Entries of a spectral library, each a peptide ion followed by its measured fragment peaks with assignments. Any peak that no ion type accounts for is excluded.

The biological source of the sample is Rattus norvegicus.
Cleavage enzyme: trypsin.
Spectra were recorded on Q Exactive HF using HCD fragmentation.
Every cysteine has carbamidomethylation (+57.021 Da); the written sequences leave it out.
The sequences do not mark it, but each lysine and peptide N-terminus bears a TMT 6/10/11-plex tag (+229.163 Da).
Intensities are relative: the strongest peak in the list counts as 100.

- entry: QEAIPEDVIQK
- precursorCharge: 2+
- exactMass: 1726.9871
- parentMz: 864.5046
230.171 = 45 = whole tag
330.236 = 5 = a1
342.131 = 3 = internal-PED
358.229 = 21 = b1
376.276 = 29 = y1
441.201 = 2 = internal-PEDV
459.280 = 3 = a2
487.271 = 27 = b2
504.336 = 25 = y2
530.310 = 5 = a3
558.309 = 68 = b3
617.419 = 12 = y3
643.400 = 13 = a4
671.394 = 100 = b4
716.488 = 24 = y4
831.522 = 6 = y5
855.492 = 8 = parent-H2O^2
855.991 = 15 = parent-NH3^2
960.550 = 3 = y6
1012.517 = 16 = b7
1057.611 = 93 = y7
1111.585 = 5 = b8
1170.696 = 8 = y8
1224.668 = 6 = b9
1241.739 = 9 = y9
1370.765 = 8 = y10
Estimated confidence: 0.99

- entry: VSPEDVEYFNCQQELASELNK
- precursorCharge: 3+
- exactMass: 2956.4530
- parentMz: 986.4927
101.071 = 8 = imm. Q
120.081 = 29 = imm. F
136.076 = 32 = imm. Y
230.171 = 44 = whole tag
258.109 = 14 = internal-QE
275.080 = 8 = internal-NC
289.097 = 15 = internal-CQ
301.243 = 7 = a1
329.240 = 23 = b1
376.276 = 45 = y1
386.165 = 7 = internal-QQE
416.272 = 17 = b2
417.156 = 9 = internal-CQQ
490.319 = 65 = y2
603.404 = 55 = y3
642.368 = 8 = b4
732.446 = 31 = y4
757.394 = 43 = b5
819.480 = 100 = y5
856.463 = 37 = b6
890.516 = 76 = y6
1003.602 = 38 = y7
1132.645 = 27 = y8
1148.569 = 62 = b8
1260.698 = 12 = y9
1267.642 = 7 = a9
1295.638 = 40 = b9
1409.681 = 26 = b10
1569.714 = 9 = b11
1697.756 = 8 = b12
Estimated confidence: 0.99

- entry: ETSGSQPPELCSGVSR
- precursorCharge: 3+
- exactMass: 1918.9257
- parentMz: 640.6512
101.072 = 16 = imm. Q
175.119 = 22 = y1
230.170 = 65 = whole tag
324.156 = 10 = internal-PPE
359.211 = 14 = b1
460.262 = 10 = b2
502.746 = 30 = y9^2
505.275 = 11 = y5
547.294 = 12 = b3
551.273 = 100 = y10^2
604.314 = 34 = b4
665.302 = 23 = y6
673.335 = 21 = b5-H2O
691.349 = 35 = b5
778.389 = 25 = y7
791.411 = 25 = a6
801.394 = 16 = b6-H2O
819.406 = 75 = b6
907.429 = 18 = y8
1004.486 = 61 = y9
1101.538 = 40 = y10
Estimated confidence: 0.99

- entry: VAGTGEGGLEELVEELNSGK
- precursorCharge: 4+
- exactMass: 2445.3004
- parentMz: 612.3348
102.056 = 41 = imm. E
187.071 = 18 = internal-GE
215.140 = 12 = internal-LE-CO
228.135 = 11 = internal-LN
229.118 = 17 = internal-VE
230.171 = 28 = whole tag
241.080 = 18 = internal-EE-H2O
243.135 = 26 = internal-LE
259.092 = 42 = internal-EE
329.241 = 15 = b1
342.205 = 8 = internal-ELV
354.165 = 13 = internal-LEE-H2O
358.162 = 12 = internal-VEE
372.178 = 24 = internal-LEE
376.276 = 49 = y1
400.275 = 12 = b2
433.298 = 77 = y2
457.297 = 16 = b3
471.247 = 10 = internal-EELV
502.324 = 8 = y3-H2O
520.329 = 72 = y3
558.348 = 34 = b4
616.368 = 20 = y4-H2O
617.350 = 31 = y4-NH3
634.374 = 76 = y4
744.410 = 35 = b6
747.456 = 21 = y5
801.437 = 18 = b7
840.445 = 9 = b8-H2O
858.453 = 100 = b8
876.495 = 16 = y6
971.538 = 17 = b9
987.546 = 9 = y7-H2O
988.523 = 10 = y7-NH3
1005.545 = 22 = y7
1100.584 = 7 = b10
1104.608 = 7 = y8
1229.625 = 15 = b11
Estimated confidence: 0.99